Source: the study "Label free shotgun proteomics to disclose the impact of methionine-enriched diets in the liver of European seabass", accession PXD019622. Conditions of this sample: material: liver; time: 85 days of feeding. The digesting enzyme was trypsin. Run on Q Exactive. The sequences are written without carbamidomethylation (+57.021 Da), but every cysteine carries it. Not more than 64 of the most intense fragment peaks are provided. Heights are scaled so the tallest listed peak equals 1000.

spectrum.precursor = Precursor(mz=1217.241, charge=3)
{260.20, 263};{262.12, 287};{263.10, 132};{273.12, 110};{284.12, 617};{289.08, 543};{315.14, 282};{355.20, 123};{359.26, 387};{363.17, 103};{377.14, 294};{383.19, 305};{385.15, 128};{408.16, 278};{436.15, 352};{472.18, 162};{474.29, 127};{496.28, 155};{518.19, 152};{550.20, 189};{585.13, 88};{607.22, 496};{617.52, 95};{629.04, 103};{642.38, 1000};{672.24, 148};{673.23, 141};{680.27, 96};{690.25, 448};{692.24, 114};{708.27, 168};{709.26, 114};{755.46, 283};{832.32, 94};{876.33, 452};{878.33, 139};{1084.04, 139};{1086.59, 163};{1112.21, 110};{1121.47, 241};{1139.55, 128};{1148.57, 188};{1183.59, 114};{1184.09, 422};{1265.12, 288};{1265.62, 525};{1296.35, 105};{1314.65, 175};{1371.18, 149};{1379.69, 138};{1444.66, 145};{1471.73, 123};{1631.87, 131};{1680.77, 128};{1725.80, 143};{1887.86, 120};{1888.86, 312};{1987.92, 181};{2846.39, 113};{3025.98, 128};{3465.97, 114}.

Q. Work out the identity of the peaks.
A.
y2 +IK 260.20
y3 +V 359.26
y4 +D 474.29
y6 +PA 642.38
y7 +L 755.46
y10 +AME 1086.59
y14 1631.87
y18++ 1084.04
y20++ +AQ 1183.59
y21++ +Y 1265.12
y22++ +V 1314.65
y24++ +WQ 1471.73
b2 +[Acetyl]-MD 289.08
b3 +F 436.15
b4 +N 550.20
b5 +G 607.22
b6 +T 708.27
b9 +WQV 1121.47
y19-NH3++ 1139.55
b6-H2O 690.25
b7-H2O 876.33
a3 408.16
a6 680.27
internal-FN 262.12
internal-DF 263.10
internal-NGT 273.12
internal-PAD 284.12
internal-WQ 315.14
internal-YAQ 363.17
internal-DFN 377.14
internal-PADV 383.19
internal-PADVI 496.28
y21++ isotope 1265.62

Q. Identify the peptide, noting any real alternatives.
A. {"[Acetyl]-MDFNGTWQVYAQENYEEFLRAMELPADVIK": "very high, 99%"}

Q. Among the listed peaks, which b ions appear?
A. b2, b3, b4, b5, b6 and b9.

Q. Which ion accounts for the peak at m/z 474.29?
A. m/z 474.29 is due to y4, that is, the last 4 residues (DVIK), charge 1+.